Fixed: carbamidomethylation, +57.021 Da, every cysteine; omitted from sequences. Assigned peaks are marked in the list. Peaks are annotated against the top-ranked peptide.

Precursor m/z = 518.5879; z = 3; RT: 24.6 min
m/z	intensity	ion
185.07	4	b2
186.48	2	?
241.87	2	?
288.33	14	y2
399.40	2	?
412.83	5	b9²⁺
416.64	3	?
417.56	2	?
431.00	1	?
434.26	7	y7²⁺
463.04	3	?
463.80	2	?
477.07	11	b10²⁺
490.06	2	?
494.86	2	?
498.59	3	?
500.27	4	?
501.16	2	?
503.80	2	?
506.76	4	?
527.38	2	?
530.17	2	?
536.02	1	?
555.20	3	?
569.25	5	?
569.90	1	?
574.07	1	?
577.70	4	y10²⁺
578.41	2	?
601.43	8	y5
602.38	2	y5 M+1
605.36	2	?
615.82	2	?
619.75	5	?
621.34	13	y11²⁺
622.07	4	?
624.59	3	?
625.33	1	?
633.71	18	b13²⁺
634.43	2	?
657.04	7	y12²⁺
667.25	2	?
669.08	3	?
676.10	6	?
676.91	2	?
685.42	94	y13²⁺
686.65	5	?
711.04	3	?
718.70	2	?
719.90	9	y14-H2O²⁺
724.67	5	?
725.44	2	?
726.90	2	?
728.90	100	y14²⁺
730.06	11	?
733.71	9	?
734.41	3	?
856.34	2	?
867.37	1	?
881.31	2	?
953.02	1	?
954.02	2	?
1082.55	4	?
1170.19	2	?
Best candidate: PSGASTGEHEAIELR, 90%
Elemental formula: C64H104N20O25; Calculated mass: 1552.7481 Da; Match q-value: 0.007; Taxon: Trichococcus patagoniensis; Termini: one end was not made by the enzyme

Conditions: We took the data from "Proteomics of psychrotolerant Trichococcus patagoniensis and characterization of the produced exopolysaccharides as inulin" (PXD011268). Sample origin: Trichococcus patagoniensis. Protein cleavage by trypsin. Data were collected with CID fragmentation on LTQ Orbitrap. Expect fragment mass errors of up to 0.5 m/z.